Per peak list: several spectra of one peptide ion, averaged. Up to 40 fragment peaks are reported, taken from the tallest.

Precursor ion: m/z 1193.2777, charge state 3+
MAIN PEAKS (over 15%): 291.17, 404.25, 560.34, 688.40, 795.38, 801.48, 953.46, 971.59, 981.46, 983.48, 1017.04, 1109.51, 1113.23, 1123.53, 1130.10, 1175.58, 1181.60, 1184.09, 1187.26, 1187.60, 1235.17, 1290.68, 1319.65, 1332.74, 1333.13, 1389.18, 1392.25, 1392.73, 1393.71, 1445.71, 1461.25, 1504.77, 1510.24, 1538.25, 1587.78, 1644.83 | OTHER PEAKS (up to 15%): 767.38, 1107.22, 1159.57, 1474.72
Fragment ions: y3 (291.17); y4 (404.25); y6 (560.34); y8 (688.40); y9 (801.48); y11 (971.59); y19++ (1017.04); y21++ (1130.10); y23++ (1235.17); y25++ (1392.25); b7 (795.38); b8 (981.46); b9 (1109.51); b11 (1319.65); b18++ (1123.53); b23++ (1389.18); b24++ (1445.71); b27++ (1538.25); b28++ (1587.78); y24-NH3++ (1290.68); a7 (767.38); a8 (953.46); precursor-H2O+++ (1187.26); precursor-NH3+++ (1187.60); y25++ iso1 (1392.73)
Peptide call: IQQNSSHWQPLPEYHREDFTIGILGAGVLGSK 0.90
Share of listed intensity explained: 78%
Backbone bonds with an ion: 13 of 31
Organism: Escherichia coli
Order not shown by the fragments: I1-H7, P10-L11, P12-E13, Y14-D18, F19-I21, G22-I23, G25-A26, G30-K32

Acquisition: Sample: Escherichia coli. MS2 fragmentation method: HCD.